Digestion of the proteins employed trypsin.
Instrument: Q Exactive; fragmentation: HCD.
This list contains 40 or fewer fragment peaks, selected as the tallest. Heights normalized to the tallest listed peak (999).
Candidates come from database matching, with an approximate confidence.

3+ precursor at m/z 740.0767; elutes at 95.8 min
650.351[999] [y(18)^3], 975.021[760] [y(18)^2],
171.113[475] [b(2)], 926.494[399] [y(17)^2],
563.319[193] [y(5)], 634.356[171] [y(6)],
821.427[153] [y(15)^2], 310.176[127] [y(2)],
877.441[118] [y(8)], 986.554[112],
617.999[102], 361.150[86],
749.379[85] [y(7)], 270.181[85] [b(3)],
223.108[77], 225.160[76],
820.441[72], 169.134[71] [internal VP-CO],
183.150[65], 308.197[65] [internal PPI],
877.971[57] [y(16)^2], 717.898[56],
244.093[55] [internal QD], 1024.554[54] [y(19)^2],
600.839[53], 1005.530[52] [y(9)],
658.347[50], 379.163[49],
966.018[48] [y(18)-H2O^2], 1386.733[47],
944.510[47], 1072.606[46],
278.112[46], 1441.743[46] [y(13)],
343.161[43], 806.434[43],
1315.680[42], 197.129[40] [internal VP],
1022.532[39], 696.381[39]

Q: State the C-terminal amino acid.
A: Lysine [K].

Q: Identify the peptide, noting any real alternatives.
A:
- AVVPPISLSTTFKQDAPGVYK [99%]